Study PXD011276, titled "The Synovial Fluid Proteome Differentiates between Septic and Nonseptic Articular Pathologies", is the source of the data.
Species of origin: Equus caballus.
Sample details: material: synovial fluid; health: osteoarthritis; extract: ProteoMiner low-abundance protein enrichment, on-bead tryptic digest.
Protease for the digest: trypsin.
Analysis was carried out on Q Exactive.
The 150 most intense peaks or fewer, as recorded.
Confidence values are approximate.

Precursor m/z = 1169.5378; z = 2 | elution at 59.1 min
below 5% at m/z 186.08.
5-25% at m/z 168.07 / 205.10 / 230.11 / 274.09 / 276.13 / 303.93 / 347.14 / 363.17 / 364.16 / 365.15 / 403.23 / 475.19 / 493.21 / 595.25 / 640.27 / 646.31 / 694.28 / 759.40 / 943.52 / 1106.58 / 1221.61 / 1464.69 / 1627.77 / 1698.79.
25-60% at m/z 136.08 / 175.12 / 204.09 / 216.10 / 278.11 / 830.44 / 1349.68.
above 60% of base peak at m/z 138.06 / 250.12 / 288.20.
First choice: (cam)-GYSQFAYDGADYIALNEDLR
ID confidence: 70%
Next best: none
Observed mass: 2337.061 Da
Ion assignments: immonium Y = 136.08; y1 = 175.12; SQ internal = 216.10; a2 = 250.12; QF internal = 276.13; b2 = 278.11; y2 = 288.20; b3-H2O = 347.14; SQF internal = 363.17; b3 = 365.15; y3 = 403.23; b4-H2O = 475.19; b4 = 493.21; b5 = 640.27; y5 = 646.31; b6-NH3 = 694.28; y6 = 759.40; y7 = 830.44; y8 = 943.52; y9 = 1106.58; y10 = 1221.61; y12 = 1349.68; y13 = 1464.69; y14 = 1627.77; y15 = 1698.79